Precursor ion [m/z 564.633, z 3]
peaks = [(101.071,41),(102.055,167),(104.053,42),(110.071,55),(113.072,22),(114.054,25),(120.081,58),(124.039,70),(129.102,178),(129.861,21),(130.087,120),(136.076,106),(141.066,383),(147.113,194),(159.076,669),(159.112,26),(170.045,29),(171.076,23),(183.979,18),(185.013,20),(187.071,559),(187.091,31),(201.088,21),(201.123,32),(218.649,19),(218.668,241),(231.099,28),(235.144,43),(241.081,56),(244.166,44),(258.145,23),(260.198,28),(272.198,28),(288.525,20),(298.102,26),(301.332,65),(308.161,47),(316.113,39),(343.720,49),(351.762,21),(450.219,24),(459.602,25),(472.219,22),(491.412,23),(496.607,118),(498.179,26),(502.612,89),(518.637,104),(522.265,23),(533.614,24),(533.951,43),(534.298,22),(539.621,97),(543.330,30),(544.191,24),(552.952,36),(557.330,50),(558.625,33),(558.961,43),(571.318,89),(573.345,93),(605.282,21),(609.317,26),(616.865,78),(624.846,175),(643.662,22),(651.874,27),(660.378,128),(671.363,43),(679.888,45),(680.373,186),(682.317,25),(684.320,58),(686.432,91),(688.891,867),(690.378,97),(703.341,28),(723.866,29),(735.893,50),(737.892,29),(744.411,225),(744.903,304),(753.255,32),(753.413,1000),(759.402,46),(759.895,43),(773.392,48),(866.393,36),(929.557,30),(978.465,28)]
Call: GEEGSFRGSVLQRAAK
ID confidence: confident
Next best: none found
Molecular formula: C71H118N24O24; Monoisotopic mass: 1690.8751 Da; Bond coverage: 9 of 15; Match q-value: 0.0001; Taxon: Mus musculus; Order not fixed by the main ion series: G1-E2, G8-V10, Q12-A15
Ions assigned:
imm Q	101.071
imm E	102.055
imm F	120.081
y1-H2O+	129.102
y1-NH3+	130.087
y1+	147.113
a2+	159.076
b2+	187.071
y2-NH3+	201.123
b3-H2O+	298.102
b3+	316.113
y6++	343.720
y14+++	502.612
y10++	543.330
parent-H2O+++	558.625
parent-NH3+++	558.961
y5+	573.345
y11++	616.865
y12++	660.378
y13-H2O++	679.888
y13-NH3++	680.373
y6+	686.432
y13++	688.891
y14-H2O++	744.411
y14-NH3++	744.903
y14++	753.413
b15++	773.392
y9+	929.557

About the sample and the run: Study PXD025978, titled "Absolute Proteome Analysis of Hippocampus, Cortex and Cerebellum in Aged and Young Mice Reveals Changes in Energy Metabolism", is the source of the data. Species of origin: Mus musculus. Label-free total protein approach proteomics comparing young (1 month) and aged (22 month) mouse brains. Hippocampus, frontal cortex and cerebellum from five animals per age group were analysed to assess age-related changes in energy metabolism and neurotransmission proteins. Conditions of this sample: strain: C57BL/10J; extract: SDS lysate, MED FASP LysC and trypsin digest. Protease for the digest: trypsin. Instrument and fragmentation method: Q Exactive HF, HCD.